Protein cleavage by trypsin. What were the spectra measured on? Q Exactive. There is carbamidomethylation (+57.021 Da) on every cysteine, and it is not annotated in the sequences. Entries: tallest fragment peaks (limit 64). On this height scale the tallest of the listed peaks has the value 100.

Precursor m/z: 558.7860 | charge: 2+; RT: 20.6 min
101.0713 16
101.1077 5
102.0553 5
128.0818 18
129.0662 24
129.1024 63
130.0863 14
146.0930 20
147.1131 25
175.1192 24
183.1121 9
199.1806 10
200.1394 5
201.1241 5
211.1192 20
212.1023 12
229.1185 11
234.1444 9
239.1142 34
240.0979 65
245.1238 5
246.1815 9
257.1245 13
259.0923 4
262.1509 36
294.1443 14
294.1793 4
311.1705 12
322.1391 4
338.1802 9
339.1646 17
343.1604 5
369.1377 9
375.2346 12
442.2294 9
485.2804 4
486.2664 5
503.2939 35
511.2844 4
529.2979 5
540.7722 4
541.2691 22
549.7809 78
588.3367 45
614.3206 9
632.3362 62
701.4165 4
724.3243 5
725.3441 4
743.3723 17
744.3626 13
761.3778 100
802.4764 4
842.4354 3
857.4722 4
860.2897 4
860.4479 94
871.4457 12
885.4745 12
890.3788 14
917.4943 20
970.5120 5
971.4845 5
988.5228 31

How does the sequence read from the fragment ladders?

With a charge of 2+, the precursor at m/z 558.7860 amounts to 1115.557 Da as a neutral molecule.

The y series is read from the C-terminus and starts from water plus a proton (19.018):
y1 175.1192: +156.1014 = R
y2 262.1509: +87.0317 = S
y3 375.2346: +113.0837 = L/I
y4 503.2939: +128.0593 = Q
y5 632.3362: +129.0423 = E
y6 761.3778: +129.0416 = E
y7 860.4479: +99.0701 = V
The gap from the last y ion to the whole peptide (MH+) is 256.12, which corresponds to tentatively Q + Q

From these steps alone: [256.12 Da]VEEQLSR. I and L are not distinguished.

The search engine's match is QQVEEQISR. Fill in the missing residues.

- QQ: calculated 256.117, observed 256.12
Peptide mass: 1115.557 Da (calculated).

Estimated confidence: very high, 99%
Peak identities:
101.0713: a1
102.0553: immonium E
175.1192: y1
183.1121: int. IS-H2O
201.1241: int. IS
229.1185: int. VE
239.1142: b2-H2O
240.0979: b2-NH3
245.1238: y2-NH3
257.1245: b2
259.0923: int. EE
262.1509: y2
338.1802: b3-H2O
339.1646: b3-NH3
375.2346: y3
485.2804: y4-H2O
486.2664: y4-NH3
503.2939: y4
549.7809: precursor-H2O²⁺
614.3206: y5-H2O
632.3362: y5
724.3243: b6-H2O
743.3723: y6-H2O
761.3778: y6
842.4354: y7-H2O
860.4479: y7
971.4845: y8-NH3
Another precursor seems to contribute: KADTLPSSAVK/2 at m/z 558.82, with y1 147.1131, b2 200.1394, y2 246.1815, b5 529.2979, y6 588.3367, y7 701.4165, y9 917.4943